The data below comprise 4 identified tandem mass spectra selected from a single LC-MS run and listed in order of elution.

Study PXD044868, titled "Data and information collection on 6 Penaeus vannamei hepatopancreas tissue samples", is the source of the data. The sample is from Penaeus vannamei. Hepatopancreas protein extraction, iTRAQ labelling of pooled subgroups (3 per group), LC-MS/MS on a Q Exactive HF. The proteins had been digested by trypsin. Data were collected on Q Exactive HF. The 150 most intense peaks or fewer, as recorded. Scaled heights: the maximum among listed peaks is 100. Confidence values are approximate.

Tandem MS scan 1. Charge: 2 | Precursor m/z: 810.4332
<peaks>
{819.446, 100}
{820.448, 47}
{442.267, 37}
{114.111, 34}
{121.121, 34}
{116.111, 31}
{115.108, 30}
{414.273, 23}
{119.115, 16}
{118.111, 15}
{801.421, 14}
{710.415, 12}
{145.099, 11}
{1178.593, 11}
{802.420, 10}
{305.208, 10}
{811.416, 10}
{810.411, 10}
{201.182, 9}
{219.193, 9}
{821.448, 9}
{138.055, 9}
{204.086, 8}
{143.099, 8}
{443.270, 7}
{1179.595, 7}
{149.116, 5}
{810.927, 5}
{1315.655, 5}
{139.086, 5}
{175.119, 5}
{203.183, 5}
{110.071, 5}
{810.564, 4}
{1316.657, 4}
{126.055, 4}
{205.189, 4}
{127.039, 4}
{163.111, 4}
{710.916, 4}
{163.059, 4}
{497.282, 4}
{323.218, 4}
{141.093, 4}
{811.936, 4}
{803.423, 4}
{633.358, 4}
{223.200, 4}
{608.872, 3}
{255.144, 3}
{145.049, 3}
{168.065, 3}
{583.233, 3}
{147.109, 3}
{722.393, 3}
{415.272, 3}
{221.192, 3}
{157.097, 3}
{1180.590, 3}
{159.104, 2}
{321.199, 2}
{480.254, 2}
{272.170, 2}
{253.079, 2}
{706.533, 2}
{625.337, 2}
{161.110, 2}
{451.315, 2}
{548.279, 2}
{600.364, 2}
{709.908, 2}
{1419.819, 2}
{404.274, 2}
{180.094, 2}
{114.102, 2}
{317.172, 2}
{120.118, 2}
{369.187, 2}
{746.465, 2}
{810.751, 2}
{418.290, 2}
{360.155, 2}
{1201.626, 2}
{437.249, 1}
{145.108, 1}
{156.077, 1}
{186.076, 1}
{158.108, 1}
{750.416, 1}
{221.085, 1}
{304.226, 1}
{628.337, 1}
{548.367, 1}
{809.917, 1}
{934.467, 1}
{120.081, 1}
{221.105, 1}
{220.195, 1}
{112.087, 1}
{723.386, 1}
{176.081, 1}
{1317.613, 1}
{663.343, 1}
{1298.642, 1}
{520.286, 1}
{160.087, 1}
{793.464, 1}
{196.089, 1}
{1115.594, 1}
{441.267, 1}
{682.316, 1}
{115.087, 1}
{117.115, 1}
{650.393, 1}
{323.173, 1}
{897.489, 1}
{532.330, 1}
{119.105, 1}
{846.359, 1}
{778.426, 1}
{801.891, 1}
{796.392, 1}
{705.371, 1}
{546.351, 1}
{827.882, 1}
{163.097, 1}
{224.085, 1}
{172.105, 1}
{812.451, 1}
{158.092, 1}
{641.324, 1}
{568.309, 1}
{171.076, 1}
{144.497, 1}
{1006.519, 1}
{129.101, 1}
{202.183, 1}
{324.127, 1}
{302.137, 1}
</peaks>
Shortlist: {"[iTRAQ8plex]-HPFDPPGAPGAPR": "high, 99%"}
Monoisotopic mass: 1618.8523 Da
Peak assignments: 819.45: y9, 820.45: y9+i, 442.27: b1, 114.11: reporter ion, 121.12: reporter ion, 116.11: reporter ion, 115.11: reporter ion, 414.27: a1, 119.12: reporter ion, 118.11: reporter ion, 801.42: b4, 1178.59: y12, 802.42: b4+i, 821.45: y9+2i, 443.27: b1+i, 1179.60: y12+i, 175.12: y1, 110.07: H immonium, 497.28: y5, 803.42: b4+2i, 255.14: y2-17, 722.39: y8, 415.27: a1+i, 1180.59: y12+2i, 480.25: y5-17, 272.17: y2, 625.34: y7, 114.10: reporter ion, 120.12: reporter ion, 360.16: internal PFD, 934.47: y10, 112.09: R-17 immonium, 723.39: b12(2+), 117.12: reporter ion, 323.17: internal PPGA, 119.11: reporter ion, 705.37: y8-17, 158.09: y1-17, 568.31: y6

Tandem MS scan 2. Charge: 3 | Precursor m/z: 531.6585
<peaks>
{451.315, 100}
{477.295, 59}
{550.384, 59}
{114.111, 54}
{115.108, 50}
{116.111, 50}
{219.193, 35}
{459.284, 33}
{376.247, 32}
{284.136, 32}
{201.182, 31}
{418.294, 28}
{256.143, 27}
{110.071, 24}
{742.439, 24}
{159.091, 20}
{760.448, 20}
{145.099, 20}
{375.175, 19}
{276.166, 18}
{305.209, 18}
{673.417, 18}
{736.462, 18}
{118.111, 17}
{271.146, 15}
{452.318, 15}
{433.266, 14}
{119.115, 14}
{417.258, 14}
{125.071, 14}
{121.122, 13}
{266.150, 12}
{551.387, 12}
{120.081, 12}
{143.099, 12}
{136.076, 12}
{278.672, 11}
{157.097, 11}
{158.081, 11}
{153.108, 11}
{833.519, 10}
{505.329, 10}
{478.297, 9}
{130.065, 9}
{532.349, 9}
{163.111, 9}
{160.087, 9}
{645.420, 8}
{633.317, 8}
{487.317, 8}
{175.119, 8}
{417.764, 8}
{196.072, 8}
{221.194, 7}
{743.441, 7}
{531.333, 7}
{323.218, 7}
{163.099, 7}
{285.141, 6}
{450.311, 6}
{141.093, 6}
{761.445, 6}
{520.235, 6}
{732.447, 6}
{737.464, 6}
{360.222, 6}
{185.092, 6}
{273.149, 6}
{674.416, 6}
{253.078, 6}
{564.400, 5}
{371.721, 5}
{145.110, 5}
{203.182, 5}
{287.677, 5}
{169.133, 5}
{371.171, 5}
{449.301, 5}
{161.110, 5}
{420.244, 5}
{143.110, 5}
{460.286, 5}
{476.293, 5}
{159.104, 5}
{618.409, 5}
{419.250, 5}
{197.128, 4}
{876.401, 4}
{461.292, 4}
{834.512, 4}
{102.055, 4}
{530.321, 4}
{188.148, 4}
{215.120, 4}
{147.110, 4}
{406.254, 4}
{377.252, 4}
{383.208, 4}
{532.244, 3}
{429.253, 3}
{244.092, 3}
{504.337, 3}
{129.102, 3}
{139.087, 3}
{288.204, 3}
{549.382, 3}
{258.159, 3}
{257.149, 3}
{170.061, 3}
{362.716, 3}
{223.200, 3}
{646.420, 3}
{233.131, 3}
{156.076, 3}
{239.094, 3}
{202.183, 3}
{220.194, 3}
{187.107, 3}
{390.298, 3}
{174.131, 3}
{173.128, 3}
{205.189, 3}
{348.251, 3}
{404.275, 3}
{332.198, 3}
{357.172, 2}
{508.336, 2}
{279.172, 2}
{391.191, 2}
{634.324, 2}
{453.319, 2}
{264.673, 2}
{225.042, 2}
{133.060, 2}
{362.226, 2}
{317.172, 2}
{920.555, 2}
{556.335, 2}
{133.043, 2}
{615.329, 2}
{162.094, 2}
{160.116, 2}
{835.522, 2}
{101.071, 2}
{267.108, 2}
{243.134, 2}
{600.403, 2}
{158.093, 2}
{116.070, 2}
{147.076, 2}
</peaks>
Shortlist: {"[iTRAQ8plex]-ATPVSPWVK[iTRAQ8plex]": "high, 99%"}
Monoisotopic mass: 1591.9547 Da
Peak assignments: 451.32: y1, 477.30: b2, 550.38: y2, 114.11: reporter ion, 115.11: reporter ion, 116.11: reporter ion, 459.28: b2-18, 376.25: b1, 742.44: b5-18, 159.09: W immonium, 760.45: b5, 305.21: whole tag, 673.42: b4, 736.46: y3, 118.11: reporter ion, 452.32: y1+i, 119.12: reporter ion, 417.26: y4(2+), 121.12: reporter ion, 551.39: y2+i, 833.52: y4, 478.30: b2+i, 645.42: a4, 743.44: b5-18+i, 761.45: b5+i, 732.45: a5, 737.46: y3+i, 360.22: y3-17(2+), 674.42: b4+i, 371.17: internal SPW, 449.30: a2, 460.29: b2-18+i, 377.25: b1+i, 383.21: internal PWV, 646.42: a4+i, 348.25: a1, 453.32: y1+2i, 920.56: y5, 556.34: b3-18

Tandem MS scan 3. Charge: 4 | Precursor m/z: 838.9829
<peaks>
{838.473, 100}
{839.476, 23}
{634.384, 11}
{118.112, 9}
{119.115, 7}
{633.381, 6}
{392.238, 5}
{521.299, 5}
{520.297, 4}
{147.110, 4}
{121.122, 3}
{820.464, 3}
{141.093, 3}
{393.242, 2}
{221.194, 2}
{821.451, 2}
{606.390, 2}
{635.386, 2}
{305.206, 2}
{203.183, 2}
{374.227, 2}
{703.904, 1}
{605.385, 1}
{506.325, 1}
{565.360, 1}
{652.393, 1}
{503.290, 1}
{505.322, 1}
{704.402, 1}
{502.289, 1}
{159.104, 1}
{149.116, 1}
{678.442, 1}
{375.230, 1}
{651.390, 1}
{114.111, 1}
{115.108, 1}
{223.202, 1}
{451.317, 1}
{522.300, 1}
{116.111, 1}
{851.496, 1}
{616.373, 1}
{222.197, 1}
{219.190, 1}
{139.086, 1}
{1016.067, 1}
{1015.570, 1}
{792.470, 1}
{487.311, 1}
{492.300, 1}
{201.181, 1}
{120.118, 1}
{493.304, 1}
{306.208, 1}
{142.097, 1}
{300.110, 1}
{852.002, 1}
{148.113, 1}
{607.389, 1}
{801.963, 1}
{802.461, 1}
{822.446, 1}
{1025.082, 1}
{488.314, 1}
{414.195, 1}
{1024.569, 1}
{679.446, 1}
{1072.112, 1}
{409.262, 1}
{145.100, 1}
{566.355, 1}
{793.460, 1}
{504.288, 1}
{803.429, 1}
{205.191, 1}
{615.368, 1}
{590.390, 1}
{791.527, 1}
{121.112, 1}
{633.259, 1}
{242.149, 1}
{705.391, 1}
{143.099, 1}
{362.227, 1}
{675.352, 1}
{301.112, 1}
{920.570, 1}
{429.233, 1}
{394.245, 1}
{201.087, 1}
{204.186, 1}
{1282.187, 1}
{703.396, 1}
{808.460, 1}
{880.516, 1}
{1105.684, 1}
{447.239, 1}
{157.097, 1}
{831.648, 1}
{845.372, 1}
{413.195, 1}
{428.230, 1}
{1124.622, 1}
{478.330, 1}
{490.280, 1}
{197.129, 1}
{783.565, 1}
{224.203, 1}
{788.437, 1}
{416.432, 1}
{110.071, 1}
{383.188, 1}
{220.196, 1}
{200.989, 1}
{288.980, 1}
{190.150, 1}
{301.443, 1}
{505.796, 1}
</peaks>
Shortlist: {"[iTRAQ8plex]-SPQEEVK[iTRAQ8plex]PVVGTTSISGGAELLNK[iTRAQ8plex]": "fairly high, 90%"}
Monoisotopic mass: 3351.9018 Da
Peak assignments: 118.11: reporter ion, 119.12: reporter ion, 392.24: b1, 121.12: reporter ion, 393.24: b1+i, 703.90: b7(2+), 565.36: y2, 704.40: b7(2+)+i, 678.44: y3, 114.11: reporter ion, 115.11: reporter ion, 451.32: y1, 116.11: reporter ion, 851.50: b10(2+), 1016.07: b14-18(2+)+i, 1015.57: b14-18(2+), 120.12: reporter ion, 852.00: b10(2+)+i, 801.96: b9(2+), 802.46: b9(2+)+i, 1024.57: b14(2+), 679.45: y3+i, 1072.11: b15-18(2+), 793.46: b9-17(2+), 791.53: y4, 121.11: reporter ion, 920.57: y5, 394.25: b1+2i, 1124.62: b16(2+)

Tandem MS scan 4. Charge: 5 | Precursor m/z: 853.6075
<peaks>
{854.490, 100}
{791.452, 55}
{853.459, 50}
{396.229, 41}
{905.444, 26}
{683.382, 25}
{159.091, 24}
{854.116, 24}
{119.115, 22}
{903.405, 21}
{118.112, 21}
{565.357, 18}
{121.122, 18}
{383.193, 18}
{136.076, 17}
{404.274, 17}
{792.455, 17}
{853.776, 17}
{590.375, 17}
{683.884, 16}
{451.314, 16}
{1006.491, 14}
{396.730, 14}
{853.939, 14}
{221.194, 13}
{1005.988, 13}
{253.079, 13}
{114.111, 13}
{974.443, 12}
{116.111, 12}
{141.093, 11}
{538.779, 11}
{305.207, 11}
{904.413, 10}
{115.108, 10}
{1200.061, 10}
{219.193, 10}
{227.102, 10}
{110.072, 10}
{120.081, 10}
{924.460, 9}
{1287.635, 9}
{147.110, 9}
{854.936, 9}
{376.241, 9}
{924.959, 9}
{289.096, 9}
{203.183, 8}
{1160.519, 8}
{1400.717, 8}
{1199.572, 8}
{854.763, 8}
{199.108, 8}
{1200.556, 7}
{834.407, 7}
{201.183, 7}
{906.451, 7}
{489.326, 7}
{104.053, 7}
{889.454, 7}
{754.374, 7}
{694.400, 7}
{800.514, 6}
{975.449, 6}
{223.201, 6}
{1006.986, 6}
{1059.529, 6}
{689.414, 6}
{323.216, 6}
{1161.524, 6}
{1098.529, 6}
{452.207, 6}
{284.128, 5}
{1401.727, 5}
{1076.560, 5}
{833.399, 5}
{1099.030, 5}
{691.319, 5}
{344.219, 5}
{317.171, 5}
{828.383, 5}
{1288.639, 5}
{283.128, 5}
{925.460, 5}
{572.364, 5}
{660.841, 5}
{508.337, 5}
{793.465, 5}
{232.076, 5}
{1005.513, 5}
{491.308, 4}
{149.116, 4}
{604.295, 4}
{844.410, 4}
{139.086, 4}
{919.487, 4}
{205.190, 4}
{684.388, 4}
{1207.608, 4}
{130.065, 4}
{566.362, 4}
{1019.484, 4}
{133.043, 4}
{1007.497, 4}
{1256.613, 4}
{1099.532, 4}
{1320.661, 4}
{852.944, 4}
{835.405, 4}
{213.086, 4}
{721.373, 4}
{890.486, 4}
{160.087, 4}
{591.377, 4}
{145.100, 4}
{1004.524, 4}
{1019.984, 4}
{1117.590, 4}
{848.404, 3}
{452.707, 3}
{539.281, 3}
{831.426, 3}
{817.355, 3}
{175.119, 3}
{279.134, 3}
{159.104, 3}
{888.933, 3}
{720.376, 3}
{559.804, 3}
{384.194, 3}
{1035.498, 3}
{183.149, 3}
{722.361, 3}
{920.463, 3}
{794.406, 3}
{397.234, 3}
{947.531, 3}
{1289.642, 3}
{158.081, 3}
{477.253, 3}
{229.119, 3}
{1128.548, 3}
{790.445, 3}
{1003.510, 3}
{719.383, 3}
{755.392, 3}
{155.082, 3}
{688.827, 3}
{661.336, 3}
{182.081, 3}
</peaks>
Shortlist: {"[iTRAQ8plex]-VSVPIVSDDEC[Carbamidomethyl]RDAYGQSDIEDSMIC[Carbamidomethyl]AGVPEGGK[iTRAQ8plex]": "fairly high, 90%"}
Monoisotopic mass: 4263.0231 Da
Peak assignments: 791.45: y5, 396.23: y5(2+), 119.12: reporter ion, 118.11: reporter ion, 565.36: y3, 121.12: reporter ion, 383.19: internal GVPE, 136.08: Y immonium, 404.27: b1, 792.46: y5+i, 590.38: b3, 451.31: y1, 1006.49: b15(2+)+i, 396.73: y5(2+)+i, 1005.99: b15(2+), 114.11: reporter ion, 116.11: reporter ion, 115.11: reporter ion, 924.46: b14(2+), 924.96: b14(2+)+i, 289.10: internal C[Carbamidomethyl]AG, 1199.57: b19(2+), 104.05: M immonium, 694.40: y4, 800.51: b5, 1006.99: b15(2+)+2i, 1098.53: b17(2+), 1099.03: b17(2+)+i, 925.46: b14(2+)+2i, 572.36: b3-18, 508.34: y2, 793.47: y5+2i, 491.31: b2, 566.36: y3+i, 133.04: C(cam) immonium, 1099.53: b17(2+)+2i, 591.38: b3+i, 831.43: b12(2+), 888.93: b13(2+), 384.19: internal GVPE+i, 397.23: y5(2+)+2i, 947.53: y7, 755.39: y12(2+)